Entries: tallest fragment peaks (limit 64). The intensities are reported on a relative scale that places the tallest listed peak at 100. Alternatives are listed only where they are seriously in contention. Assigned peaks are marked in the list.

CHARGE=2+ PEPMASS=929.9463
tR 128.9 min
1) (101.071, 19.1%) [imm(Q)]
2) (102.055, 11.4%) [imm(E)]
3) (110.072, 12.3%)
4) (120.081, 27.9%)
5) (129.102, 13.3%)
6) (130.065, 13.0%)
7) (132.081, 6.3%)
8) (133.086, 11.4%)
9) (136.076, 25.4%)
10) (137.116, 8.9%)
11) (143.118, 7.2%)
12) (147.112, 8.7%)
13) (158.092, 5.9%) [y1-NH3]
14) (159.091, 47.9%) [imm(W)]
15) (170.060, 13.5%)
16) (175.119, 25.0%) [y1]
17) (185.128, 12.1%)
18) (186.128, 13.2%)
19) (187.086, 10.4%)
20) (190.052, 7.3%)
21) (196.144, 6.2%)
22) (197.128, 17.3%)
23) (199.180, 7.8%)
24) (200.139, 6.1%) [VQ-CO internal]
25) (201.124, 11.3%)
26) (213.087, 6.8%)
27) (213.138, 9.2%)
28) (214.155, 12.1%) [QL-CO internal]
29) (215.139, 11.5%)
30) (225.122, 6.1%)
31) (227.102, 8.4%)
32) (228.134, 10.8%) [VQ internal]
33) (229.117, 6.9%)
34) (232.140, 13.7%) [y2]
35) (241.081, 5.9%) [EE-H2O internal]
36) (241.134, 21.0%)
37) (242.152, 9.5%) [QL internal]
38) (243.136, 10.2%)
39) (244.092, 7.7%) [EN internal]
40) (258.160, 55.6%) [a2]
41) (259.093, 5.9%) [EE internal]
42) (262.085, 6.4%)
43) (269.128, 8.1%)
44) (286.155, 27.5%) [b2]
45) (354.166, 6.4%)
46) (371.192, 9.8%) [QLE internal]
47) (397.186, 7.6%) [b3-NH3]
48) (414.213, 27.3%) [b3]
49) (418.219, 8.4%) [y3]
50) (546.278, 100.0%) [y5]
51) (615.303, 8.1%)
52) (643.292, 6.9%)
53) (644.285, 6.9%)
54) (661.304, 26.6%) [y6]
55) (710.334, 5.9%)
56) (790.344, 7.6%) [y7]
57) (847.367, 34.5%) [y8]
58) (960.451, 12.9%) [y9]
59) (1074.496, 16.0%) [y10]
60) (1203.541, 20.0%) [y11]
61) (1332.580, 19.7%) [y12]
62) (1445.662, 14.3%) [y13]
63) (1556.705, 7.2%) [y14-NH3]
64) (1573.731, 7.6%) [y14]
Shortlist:
1. WVQLEENLGEN[+0.9840]GAWGR, very high, 99%
Chemical formula: C82H119N23O27
Monoisotopic mass: 1857.8646 Da
Cleavages seen: 13 of 15
Protein: Band 3 anion transport protein (SLC4A1, P02730)
Protein's organism: Homo sapiens
Measured neutral mass: 1857.878 Da
Order taken from the database: W1-V2, G12-A13

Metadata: Taxonomy: Homo sapiens. Conditions of this sample: material: breast tumour tissue (FFPE) spiked with super-SILAC mix. Digest: trypsin. MS/MS fragmentation: HCD.